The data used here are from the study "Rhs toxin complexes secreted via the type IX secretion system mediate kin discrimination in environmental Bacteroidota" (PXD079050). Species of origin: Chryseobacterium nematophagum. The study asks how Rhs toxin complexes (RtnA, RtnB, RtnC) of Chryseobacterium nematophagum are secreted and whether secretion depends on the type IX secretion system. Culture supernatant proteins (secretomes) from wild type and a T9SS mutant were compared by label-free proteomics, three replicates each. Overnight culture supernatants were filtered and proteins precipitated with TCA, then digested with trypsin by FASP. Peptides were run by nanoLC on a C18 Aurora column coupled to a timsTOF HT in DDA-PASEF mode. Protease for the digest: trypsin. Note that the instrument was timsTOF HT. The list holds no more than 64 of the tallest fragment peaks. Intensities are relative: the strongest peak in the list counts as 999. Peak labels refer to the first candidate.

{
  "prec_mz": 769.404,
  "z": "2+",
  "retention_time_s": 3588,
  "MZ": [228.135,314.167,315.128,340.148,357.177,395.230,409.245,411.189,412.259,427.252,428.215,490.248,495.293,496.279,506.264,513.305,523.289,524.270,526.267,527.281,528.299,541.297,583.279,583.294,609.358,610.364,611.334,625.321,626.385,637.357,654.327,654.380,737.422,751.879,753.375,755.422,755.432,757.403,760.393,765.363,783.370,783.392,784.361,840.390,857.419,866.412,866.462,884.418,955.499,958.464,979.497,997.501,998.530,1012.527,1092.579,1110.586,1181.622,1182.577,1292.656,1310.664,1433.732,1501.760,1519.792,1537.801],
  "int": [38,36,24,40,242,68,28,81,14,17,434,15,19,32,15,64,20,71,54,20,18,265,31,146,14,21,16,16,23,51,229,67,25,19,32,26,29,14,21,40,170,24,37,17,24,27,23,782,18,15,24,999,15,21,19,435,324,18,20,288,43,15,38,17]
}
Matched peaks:
395.230: y3+
526.267: y4+
583.294: y5+
654.327: y6+
783.370: y7+
884.418: y8+
997.501: y9+
1110.586: y10+
1181.622: y11+
1310.664: y12+
228.135: b2+
357.177: b3+
428.215: b4+
541.297: b5+
654.380: b6+
755.432: b7+
1012.527: b10+
765.363: y7-H2O+
866.412: y8-H2O+
979.497: y9-H2O+
490.248: y9-H2O++
1092.579: y10-H2O+
1292.656: y12-H2O+
340.148: b3-NH3+
411.189: b4-NH3+
523.289: b5-H2O+
524.270: b5-NH3+
637.357: b6-NH3+
737.422: b7-H2O+
866.462: b8-H2O+
513.305: a5+
626.385: a6+
760.393: precursor-H2O++
1537.801: precursor+
427.252: int LEAI
Best hit: NLEAILTEAGMTFK, secure
PTMs: none
Chemical formula: C68H112N16O22S
Calculated mass: 1536.7858 Da
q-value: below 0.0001
Protein match: RidA family protein (D1631_01585, A0A3M7TCN2)
Species: Chryseobacterium nematophagum
Residues whose order the peaks leave open: N1-L2, T12-K14